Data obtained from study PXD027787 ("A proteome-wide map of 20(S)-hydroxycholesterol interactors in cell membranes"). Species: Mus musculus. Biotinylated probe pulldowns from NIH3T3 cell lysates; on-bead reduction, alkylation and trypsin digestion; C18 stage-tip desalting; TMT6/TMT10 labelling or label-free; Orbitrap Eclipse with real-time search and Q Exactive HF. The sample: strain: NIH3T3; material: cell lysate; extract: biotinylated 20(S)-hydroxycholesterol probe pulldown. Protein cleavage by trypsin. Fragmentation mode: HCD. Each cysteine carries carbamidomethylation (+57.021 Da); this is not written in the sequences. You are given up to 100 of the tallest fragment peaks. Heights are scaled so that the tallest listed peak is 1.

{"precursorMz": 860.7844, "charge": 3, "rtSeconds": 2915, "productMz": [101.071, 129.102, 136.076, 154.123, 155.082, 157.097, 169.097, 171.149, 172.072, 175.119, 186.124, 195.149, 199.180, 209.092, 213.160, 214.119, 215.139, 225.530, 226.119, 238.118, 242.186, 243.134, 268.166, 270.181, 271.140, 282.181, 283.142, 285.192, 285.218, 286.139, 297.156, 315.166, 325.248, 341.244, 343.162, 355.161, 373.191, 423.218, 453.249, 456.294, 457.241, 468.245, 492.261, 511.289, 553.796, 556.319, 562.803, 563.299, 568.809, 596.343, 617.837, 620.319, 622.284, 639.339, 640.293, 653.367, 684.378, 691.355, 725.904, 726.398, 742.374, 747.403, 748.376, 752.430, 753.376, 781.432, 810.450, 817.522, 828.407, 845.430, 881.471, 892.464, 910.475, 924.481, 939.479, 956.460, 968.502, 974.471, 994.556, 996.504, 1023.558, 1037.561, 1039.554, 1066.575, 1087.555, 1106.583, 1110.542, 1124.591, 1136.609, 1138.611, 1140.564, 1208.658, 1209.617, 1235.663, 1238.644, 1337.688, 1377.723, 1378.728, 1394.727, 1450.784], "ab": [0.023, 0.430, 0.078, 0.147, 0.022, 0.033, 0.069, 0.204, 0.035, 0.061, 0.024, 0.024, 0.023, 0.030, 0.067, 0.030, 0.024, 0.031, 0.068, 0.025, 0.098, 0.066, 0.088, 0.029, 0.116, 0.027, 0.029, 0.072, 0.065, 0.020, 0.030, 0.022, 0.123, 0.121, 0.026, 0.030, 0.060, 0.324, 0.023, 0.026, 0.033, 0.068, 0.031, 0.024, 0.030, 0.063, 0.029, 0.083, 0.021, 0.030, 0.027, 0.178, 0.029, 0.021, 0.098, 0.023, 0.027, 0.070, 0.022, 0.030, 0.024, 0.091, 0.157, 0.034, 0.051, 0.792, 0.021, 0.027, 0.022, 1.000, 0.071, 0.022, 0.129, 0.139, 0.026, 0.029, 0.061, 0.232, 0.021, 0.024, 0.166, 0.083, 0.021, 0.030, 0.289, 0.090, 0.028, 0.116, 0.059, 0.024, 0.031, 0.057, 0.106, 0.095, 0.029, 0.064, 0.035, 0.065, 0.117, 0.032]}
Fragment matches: 175.119 (y1+), 492.261 (y4+), 563.299 (y5+), 620.319 (y6+), 691.355 (y7+), 748.376 (y8+), 845.430 (y9+), 423.218 (y9++), 974.471 (y10+), 1087.555 (y11+), 157.097 (b1+), 285.192 (b2+), 511.289 (b4+), 639.339 (b5+), 752.430 (b6+), 924.481 (b8+), 1037.561 (b9+), 1124.591 (b10+), 562.803 (b10++), 1394.727 (b13+), 747.403 (b14++), 238.118 (y4-NH3++), 556.319 (y6-CH4SO+), 684.378 (y8-CH4SO+), 781.432 (y9-CH4SO+), 828.407 (y9-NH3+), 910.475 (y10-CH4SO+), 956.460 (y10-H2O+), 1023.558 (y11-CH4SO+), 268.166 (b2-NH3+), 1106.583 (b10-H2O+), 553.796 (b10-H2O++), 129.102 (a1+), 155.082 (internal-PG), 172.072 (internal-GN), 186.124 (internal-NV-CO), 213.160 (internal-VL), 214.119 (internal-NV), 215.139 (internal-LE-CO), 226.119 (internal-PGA), 243.134 (internal-LE), 271.140 (internal-VGN), 283.142 (internal-PGAG), 286.139 (internal-LGD), 355.161 (internal-PEQ), 453.249 (internal-PGAGAV), 468.245 (internal-PEQL), 640.293 (internal-PEQLGD), 101.071 (immonium Q)
Rank 1: [Carbamyl]-LKPEQLGDISVGNVLEPGAGAVM[Oxidation]AR (probable)
Molecular formula: C110H186N32O37S | Mass error: -2.5 ppm | Backbone bonds with an ion: 18 of 24 | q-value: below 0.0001 | Source protein: 3-ketoacyl-CoA thiolase A, peroxisomal (Acaa1a, Q921H8) | Residues: 78-102 | Protein's organism: Mus musculus